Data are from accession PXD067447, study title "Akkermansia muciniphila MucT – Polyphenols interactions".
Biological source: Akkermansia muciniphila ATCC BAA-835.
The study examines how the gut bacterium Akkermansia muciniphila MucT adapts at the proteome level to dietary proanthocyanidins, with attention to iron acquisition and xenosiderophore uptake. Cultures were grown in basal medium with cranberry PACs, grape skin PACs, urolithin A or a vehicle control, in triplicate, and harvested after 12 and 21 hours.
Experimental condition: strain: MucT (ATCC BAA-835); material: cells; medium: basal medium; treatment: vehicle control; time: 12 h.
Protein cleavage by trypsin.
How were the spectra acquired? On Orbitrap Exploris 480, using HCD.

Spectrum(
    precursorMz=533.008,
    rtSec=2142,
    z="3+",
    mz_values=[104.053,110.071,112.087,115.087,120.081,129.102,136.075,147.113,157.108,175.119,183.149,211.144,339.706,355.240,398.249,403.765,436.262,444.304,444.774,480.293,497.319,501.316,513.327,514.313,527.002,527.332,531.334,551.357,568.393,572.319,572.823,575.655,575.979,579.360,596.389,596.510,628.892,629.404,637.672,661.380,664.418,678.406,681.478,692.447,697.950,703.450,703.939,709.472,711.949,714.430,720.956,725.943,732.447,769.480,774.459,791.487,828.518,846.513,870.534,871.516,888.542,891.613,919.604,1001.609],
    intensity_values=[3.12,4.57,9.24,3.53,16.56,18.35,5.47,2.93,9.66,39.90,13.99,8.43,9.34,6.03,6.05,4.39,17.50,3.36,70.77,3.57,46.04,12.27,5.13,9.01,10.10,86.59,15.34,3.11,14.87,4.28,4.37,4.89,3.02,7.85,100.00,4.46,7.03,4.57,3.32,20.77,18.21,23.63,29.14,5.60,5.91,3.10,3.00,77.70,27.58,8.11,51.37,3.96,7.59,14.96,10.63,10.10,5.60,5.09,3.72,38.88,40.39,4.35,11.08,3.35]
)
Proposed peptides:
1) RLAGVVLPLFSLRR	near certain, 99%
Modified residues: none
Molecular formula: C74H129N23O16
Calculated mass: 1595.9988 Da
Share of listed intensity explained: 88%
Cleavages seen: 12 of 13
Protein match: 4-alpha-glucanotransferase (Amuc_1621, B2ULZ7)
Location: 9-22
Taxon: Akkermansia muciniphila
Residues whose order the peaks leave open: L12-R13
Labelled peaks:
  596.389 b6
  527.332 precursor-NH3+++
  709.472 b7
  444.774 y7++
  720.956 y13++
  497.319 b5
  888.542 y7
  175.119 y1
  871.516 y7-NH3
  681.478 a7
  711.949 b13++
  678.406 y5
  661.380 y5-NH3
  664.418 y12++
  436.262 y7-NH3++
  120.081 imm(F)
  531.334 y4
  568.393 a6
  183.149 internal-LP-CO
  501.316 y8++
  919.604 b9
  774.459 y6-NH3
  527.002 precursor-H2O+++
  791.487 y6
  157.108 y1-H2O
  339.706 y5++
  112.087 imm(R-NH3)
  514.313 y4-NH3
  211.144 internal-LP
  714.430 internal-PLFSLR
  579.360 b6-NH3
  628.892 y11++
  398.249 b4
  355.240 b7++
  692.447 b7-NH3
  513.327 y4-H2O
  403.765 b8++
  891.613 a9
  870.534 y7-H2O
  480.293 b5-NH3
  444.304 y3